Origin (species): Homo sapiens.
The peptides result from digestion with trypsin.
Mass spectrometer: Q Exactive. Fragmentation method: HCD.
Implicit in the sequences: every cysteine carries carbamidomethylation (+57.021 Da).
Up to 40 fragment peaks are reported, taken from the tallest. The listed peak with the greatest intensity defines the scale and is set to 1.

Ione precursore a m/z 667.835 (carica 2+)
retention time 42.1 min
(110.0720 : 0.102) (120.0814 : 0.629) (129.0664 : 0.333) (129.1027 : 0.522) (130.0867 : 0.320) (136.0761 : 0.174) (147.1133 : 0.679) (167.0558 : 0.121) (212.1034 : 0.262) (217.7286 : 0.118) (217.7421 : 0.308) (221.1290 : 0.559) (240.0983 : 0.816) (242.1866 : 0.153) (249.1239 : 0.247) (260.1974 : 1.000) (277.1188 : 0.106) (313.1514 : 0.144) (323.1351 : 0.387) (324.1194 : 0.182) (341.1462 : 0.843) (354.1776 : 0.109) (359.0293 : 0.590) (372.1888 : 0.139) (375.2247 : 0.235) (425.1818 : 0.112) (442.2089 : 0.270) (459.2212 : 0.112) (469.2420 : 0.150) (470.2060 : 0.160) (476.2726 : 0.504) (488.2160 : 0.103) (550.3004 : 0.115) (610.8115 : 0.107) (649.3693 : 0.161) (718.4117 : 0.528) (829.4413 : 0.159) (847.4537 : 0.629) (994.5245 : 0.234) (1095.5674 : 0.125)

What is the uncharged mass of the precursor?
Evaluating 2 × (m/z − 1.00728) gives 1333.655 Da.

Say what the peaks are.
Imm-F (120.0814), y1-H2O+ (129.1027), y1-NH3+ (130.0867), y1+ (147.1133), a2+ (212.1034), internal TF-CO (221.1290), b2+ (240.0983), y2-H2O+ (242.1866), internal TF (249.1239), y2+ (260.1974), internal FE (277.1188), a3+ (313.1514), b3-H2O+ (323.1351), b3-NH3+ (324.1194), b3+ (341.1462), internal EK(+114.04)-H2O (354.1776), internal EK(+114.04) (372.1888), y3+ (375.2247), internal K(+114.04)TD (459.2212), b4-H2O+ (470.2060), y4+ (476.2726), b4+ (488.2160), y5+ (718.4117), y6-H2O+ (829.4413), y6+ (847.4537), y7+ (994.5245), y8+ (1095.5674)

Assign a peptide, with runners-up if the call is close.
(-17.03)-QQTFEK(+114.04)TDLK [firm, 99%]